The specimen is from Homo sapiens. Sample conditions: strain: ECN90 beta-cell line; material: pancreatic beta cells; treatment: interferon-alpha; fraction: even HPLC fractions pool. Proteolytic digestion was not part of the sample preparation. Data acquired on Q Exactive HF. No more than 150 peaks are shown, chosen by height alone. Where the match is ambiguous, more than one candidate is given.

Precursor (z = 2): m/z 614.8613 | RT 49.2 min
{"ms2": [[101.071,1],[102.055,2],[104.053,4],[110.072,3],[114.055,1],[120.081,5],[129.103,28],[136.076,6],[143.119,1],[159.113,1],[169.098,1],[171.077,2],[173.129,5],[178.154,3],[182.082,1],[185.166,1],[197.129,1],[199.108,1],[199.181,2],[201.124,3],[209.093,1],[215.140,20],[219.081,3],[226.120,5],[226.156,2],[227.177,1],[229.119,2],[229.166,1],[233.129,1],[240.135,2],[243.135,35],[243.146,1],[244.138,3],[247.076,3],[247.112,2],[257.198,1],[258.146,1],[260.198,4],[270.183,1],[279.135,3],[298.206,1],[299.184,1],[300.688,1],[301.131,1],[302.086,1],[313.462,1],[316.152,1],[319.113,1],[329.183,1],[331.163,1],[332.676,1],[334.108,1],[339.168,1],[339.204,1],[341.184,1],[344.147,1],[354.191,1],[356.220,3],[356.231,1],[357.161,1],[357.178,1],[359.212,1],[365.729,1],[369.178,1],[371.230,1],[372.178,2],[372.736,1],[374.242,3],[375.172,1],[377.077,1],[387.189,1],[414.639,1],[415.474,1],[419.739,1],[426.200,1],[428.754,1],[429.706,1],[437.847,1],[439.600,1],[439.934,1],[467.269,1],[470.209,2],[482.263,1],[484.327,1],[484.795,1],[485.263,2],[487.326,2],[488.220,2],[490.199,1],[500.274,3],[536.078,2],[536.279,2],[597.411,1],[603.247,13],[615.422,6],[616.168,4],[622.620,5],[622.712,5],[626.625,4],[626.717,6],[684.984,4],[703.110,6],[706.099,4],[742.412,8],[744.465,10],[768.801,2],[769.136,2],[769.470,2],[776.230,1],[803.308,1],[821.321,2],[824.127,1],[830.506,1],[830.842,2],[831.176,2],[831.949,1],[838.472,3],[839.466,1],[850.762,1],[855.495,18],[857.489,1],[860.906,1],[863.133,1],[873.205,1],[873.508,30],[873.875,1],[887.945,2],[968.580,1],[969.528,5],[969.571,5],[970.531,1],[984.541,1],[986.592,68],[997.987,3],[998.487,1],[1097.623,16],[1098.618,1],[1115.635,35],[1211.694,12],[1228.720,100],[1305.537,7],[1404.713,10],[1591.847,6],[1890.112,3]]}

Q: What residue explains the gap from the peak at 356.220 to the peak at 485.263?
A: The two peaks differ by 129.043; this matches glutamate (E), residue mass 129.043.

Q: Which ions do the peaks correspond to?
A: y(2) at 260.198; y(3) at 374.242; y(4) at 487.326; y(6) at 744.465; y(6)(2+) at 372.736; y(7) at 873.508; y(8) at 986.592; y(9) at 1115.635; b(2) at 243.135; b(3) at 356.220; b(4) at 485.263; b(8) at 969.528; b(9) at 1097.623; y(3)-18 at 356.231; y(8)-18 at 968.580; y(8)-17 at 969.571; y(8)-18(2+) at 484.795; a(2) at 215.140; p at 1228.720; internal EK-18 at 240.135; internal NK at 243.146; internal EK at 258.146; internal EEK-18 at 369.178; internal EKI at 371.230; internal EIE at 372.178; internal EEK at 387.189; internal KINK at 484.327; internal IEEK at 500.274; E immonium at 102.055; b(2)+i at 244.138; b(8)+i at 970.531; b(9)+i at 1098.618

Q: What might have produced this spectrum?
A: LEIEEKINKI
ID confidence: confident, 99%

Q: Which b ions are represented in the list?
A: b2, b3, b4, b8 and b9.

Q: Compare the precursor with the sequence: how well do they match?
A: Calc. m/z 614.8610, error +0.5 ppm.

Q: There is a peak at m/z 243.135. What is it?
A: Peak m/z 243.135 -> b(2): the first 2 residues (LE), charge 1+.